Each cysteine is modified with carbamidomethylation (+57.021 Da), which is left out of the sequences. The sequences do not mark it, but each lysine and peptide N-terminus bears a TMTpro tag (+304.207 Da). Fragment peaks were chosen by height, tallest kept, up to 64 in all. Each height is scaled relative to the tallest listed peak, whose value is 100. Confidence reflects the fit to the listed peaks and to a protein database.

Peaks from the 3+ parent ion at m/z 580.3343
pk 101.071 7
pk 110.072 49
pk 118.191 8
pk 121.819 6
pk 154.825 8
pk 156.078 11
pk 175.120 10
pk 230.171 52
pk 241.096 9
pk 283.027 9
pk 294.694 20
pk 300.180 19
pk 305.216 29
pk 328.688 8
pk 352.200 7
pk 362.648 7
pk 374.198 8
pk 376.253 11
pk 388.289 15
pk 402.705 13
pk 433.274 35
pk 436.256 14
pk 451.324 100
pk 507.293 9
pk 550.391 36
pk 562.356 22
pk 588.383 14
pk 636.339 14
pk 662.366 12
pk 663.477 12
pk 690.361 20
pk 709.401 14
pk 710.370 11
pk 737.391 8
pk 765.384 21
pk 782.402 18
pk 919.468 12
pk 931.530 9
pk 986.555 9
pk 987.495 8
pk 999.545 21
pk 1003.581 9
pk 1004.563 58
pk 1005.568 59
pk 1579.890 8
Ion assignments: 451.324 = y1 +K | 550.391 = y2 +V | 663.477 = y3 +L | 376.253 = b1 +A | 433.274 = b2 +G | 690.361 = b4 +PC | 662.366 = a4 | 305.216 = cleaved tag
Call: AGPCGGGGSALVK
Probability: 99%
Also possible: nothing close
Calculated mass: 1737.9693 Da
Explained intensity: 30%
Bond coverage: 6 of 12
Taxon: Mus musculus
Observed mass: 1737.981 Da
Order taken from the database: P3-C4, G5-A10

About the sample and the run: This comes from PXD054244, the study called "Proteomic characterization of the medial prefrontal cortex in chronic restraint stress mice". This one is from Mus musculus. Recorded for this sample: material: medial prefrontal cortex. The protease used was trypsin. Source instrument: Orbitrap Fusion Lumos.